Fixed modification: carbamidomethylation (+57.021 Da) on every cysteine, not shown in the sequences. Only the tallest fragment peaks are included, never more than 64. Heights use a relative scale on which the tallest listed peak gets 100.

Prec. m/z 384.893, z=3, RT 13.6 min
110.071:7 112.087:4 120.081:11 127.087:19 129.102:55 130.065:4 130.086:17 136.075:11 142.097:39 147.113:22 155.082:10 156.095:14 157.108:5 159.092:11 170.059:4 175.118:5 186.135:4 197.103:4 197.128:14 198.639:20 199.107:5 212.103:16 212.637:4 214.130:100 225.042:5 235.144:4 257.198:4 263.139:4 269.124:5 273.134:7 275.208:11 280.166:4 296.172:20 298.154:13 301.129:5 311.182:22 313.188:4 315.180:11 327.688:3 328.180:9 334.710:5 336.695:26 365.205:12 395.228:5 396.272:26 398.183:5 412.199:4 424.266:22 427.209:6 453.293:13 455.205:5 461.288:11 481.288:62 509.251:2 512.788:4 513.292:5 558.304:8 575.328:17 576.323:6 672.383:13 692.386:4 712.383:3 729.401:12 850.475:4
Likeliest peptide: RGPLGPNWKK
Posterior probability: 99%
Lower-ranked matches: nothing close
Mods: none; Formula: C53H85N17O12; Matched intensity: 73%; Bonds covered: 8 of 9; Protein: Phosphatidylinositol transfer protein beta isoform (PITPNB, P48739); Taxon: Homo sapiens; Observed mass: 1151.657 Da; Residues whose order the peaks leave open: R1-G2
Interpreted peaks: 214.130 (b2); 481.288 (b5); 129.102 (y1-H2O); 336.695 (y5 2+); 396.272 (a4); 311.182 (b3); 424.266 (b4); 147.113 (y1); 127.087 (int(GP-CO)); 130.086 (y1-NH3); 575.328 (y4); 212.103 (int(PN)); 156.095 (b3 2+); 672.383 (y5); 453.293 (a5); 729.401 (y6); 365.205 (y6 2+); 315.180 (int(WK)); 461.288 (y3); 275.208 (y2); 159.092 (immonium W); 155.082 (int(GP)); 328.180 (y5-NH3 2+); 558.304 (y4-NH3); 273.134 (int(NW-CO)); 269.124 (int(GPN)); 301.129 (int(NW)); 455.205 (int(GPNW)); 398.183 (int(PNW)); 692.386 (b7); 257.198 (y2-H2O); 197.103 (b2-NH3); 112.087 (immonium R-NH3); 186.135 (a2); 212.637 (b4 2+); 712.383 (y6-NH3)

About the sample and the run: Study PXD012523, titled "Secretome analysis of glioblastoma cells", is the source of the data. Sample origin: Homo sapiens. Sample conditions: strain: LN308 glioblastoma cell line; material: conditioned medium (secretome); medium: serum-free DMEM; extract: ethanol-precipitated proteins, tryptic digest. Enzyme used for proteolysis: trypsin. These are HCD spectra acquired on Q Exactive.